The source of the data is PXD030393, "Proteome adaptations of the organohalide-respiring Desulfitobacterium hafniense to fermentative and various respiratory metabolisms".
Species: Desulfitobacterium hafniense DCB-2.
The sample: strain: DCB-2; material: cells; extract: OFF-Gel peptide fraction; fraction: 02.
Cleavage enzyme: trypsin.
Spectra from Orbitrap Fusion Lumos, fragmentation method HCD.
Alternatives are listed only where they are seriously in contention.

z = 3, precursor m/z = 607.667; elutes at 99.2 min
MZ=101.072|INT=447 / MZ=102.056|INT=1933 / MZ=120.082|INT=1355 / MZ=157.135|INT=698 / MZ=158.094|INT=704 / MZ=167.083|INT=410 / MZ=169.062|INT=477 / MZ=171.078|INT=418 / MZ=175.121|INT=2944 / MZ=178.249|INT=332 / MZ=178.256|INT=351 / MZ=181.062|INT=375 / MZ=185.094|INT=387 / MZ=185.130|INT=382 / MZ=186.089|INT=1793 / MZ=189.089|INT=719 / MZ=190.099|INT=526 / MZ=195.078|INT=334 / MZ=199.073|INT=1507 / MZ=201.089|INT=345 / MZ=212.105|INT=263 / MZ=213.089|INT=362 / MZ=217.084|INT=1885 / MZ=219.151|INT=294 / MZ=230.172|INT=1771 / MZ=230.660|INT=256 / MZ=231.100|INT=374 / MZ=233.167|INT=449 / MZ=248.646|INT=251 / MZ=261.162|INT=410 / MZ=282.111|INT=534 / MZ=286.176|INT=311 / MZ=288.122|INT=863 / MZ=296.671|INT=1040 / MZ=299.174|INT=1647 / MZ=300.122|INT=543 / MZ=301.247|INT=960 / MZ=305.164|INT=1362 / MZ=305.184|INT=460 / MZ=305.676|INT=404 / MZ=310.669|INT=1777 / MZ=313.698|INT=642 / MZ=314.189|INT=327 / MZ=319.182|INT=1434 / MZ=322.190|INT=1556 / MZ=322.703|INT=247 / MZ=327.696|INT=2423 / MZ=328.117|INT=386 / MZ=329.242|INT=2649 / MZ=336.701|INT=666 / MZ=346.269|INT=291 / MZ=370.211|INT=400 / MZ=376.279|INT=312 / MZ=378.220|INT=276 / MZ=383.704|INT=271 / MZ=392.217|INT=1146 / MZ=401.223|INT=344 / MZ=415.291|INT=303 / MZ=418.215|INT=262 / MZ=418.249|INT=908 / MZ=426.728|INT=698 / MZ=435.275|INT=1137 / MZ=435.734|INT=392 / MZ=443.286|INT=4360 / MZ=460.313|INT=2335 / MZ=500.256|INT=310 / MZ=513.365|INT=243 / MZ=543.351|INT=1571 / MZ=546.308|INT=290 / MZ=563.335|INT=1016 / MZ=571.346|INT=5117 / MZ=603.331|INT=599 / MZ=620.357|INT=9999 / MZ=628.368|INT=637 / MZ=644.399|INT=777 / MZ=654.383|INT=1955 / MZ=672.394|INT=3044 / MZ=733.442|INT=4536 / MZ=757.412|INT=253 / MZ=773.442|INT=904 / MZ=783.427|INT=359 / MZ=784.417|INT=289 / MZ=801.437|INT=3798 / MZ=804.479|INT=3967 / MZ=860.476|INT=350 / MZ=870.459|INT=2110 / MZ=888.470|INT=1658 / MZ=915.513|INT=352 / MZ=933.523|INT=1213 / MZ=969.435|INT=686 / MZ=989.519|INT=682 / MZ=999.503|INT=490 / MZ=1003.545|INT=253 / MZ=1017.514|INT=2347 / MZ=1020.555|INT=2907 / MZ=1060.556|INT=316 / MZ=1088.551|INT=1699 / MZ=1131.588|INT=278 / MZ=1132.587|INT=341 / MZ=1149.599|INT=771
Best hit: [TMT6plex]-VNQTESEALGQLFR
Match probability: 0.99
Molecular formula: C76[13C]4H130N21[15N]O26; Calculated monoisotopic mass: 1819.9631 Da; Explained intensity: 78%; Source protein: Threonylcarbamoyladenosine tRNA methylthiotransferase MtaB (Dhaf_4295, B8FUN0); Protein positions: 21-34
Fragment annotation:
175.121	y1
322.190	y2
435.275	y3
563.335	y4
620.357	y5
733.442	y6
804.479	y7
933.523	y8
1020.555	y9
1149.599	y10
329.242	b1
443.286	b2
571.346	b3
672.394	b4
801.437	b5
888.470	b6
1017.514	b7
1088.551	b8
158.094	y1-NH3
305.164	y2-NH3
418.249	y3-NH3
546.308	y4-NH3
603.331	y5-NH3
915.513	y8-H2O
1131.588	y10-H2O
654.383	b4-H2O
783.427	b5-H2O
784.417	b5-NH3
870.459	b6-H2O
999.503	b7-H2O
301.247	a1
415.291	a2
543.351	a3
644.399	a4
773.442	a5
860.476	a6
989.519	a7
1060.556	a8
157.135	int AL-CO
185.130	int AL
186.089	int GQ
189.089	int ES-CO
199.073	int ES-H2O
201.089	int EA
213.089	int TE-H2O
217.084	int ES
231.100	int TE
233.167	int LF-CO
261.162	int LF
288.122	int SEA
299.174	int LGQ
370.211	int ALGQ
101.072	Q immonium
102.056	E immonium
120.082	F immonium
230.172	tag ion
1132.587	y10-H2O isotope